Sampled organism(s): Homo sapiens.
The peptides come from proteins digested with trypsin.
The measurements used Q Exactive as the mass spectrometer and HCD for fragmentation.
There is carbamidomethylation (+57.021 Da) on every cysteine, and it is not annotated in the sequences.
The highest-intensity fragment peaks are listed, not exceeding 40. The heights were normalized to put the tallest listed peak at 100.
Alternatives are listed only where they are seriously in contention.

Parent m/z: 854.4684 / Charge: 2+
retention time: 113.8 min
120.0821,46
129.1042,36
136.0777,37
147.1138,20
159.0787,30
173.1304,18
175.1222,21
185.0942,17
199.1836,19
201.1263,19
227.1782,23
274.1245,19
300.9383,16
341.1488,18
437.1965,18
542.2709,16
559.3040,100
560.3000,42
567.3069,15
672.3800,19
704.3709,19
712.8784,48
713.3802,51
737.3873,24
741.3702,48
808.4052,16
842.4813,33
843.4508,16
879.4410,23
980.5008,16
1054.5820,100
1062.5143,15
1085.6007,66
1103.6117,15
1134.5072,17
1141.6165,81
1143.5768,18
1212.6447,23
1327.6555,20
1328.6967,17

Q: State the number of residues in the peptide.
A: Peptide length = 16 residues.

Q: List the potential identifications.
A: LLGPN(deam)ASPDGLIPWTR
Reliability: almost certain

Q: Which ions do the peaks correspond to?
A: 175.1222 [y1]; 559.3040 [y4]; 672.3800 [y5]; 842.4813 [y7]; 1054.5820 [y9]; 1141.6165 [y10]; 1212.6447 [y11]; 1327.6555 [y12]; 712.8784 [y13++]; 741.3702 [y14++]; 227.1782 [b2]; 567.3069 [b6]; 542.2709 [y4-NH3]; 199.1836 [a2]; 159.0787 [internal AS]; 185.0942 [internal SP]; 341.1488 [internal GPN(deam)A]; 713.3802 [y13++ isotope]

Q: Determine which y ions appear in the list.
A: y1, y4, y5, y7, y9, y10, y11, y12, y13 and y14.

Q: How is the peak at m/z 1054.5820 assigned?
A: m/z 1054.5820 = y9; the last 9 residues (PDGLIPWTR), charge 1+.

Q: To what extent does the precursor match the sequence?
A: Computed m/z 854.4569, giving +13.5 ppm error.